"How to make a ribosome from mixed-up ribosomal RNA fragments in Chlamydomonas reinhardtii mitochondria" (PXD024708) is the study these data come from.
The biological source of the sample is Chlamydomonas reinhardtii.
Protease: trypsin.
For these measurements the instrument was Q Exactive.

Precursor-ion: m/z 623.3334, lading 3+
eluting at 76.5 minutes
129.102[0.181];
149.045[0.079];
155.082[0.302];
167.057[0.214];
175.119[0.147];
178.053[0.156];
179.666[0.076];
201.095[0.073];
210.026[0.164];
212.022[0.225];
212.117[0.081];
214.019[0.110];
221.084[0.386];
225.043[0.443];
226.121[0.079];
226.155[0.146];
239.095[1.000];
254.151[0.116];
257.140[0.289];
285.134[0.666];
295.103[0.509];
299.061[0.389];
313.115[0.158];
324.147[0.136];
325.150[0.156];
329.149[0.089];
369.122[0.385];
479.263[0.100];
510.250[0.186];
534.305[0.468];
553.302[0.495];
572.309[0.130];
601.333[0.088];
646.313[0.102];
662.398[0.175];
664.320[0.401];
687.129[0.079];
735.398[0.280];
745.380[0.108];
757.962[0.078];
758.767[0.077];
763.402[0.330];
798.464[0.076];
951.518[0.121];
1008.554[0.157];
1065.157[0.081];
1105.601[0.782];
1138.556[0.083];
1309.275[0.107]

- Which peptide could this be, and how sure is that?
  {"HFGPAPGVPGSTTKPYVR": "near certain, 99%"}

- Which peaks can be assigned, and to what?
  1105.601 [y10+], 285.134 [b2+], 553.302 [y10++], 534.305 [y4+], 664.320 [b7+], 763.402 [b8+], 155.082 [int GP], 257.140 [a2+], 735.398 [a8+], 510.250 [b5+], 662.398 [y5+], 1008.554 [y9+], 175.119 [y1+], 226.155 [int KP], 324.147 [b3-H2O+], 951.518 [y8+], 254.151 [int PGV], 745.380 [b8-H2O+], 646.313 [b7-H2O+], 226.121 [int GPA]

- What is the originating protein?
  Large ribosomal subunit protein uL15/eL18 domain-containing protein (CHLRE_12g512600v5, A8IKZ2), residues 150 to 167.

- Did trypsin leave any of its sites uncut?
  None.

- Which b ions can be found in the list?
  b2, b5, b7 and b8.